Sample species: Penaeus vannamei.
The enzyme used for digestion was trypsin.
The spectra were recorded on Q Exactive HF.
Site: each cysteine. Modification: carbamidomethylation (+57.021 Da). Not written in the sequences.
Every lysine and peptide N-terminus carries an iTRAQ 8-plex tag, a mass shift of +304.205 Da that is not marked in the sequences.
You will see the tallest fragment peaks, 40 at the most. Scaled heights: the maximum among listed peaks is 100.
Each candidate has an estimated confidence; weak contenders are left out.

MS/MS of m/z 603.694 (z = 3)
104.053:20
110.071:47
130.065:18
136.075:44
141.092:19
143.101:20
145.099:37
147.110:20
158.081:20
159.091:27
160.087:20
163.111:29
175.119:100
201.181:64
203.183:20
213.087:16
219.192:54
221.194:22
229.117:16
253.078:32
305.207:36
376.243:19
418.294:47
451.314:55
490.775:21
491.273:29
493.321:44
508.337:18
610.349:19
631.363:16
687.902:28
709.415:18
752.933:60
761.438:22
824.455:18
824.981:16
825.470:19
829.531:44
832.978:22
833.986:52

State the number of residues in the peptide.
Length: 13 residues.

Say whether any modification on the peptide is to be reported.
None.

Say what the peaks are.
* 175.12 = y(1)
* 829.53 = y(7)
* 493.32 = y(8)++
* 610.35 = b(3)
* 709.42 = b(4)
* 824.46 = b(5)
* 490.78 = b(6)++
* 631.36 = b(9)++
* 687.90 = b(10)++
* 761.44 = b(11)++
* 752.93 = b(11)-NH3++

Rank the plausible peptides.
1. SFAVDRPALLFIR, very strong

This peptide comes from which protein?
Serine proteinase inhibitor B3 (SERPINB3, A0A0N9MP48), residues 379 to 391 (not unique: other genes encoding it, 1).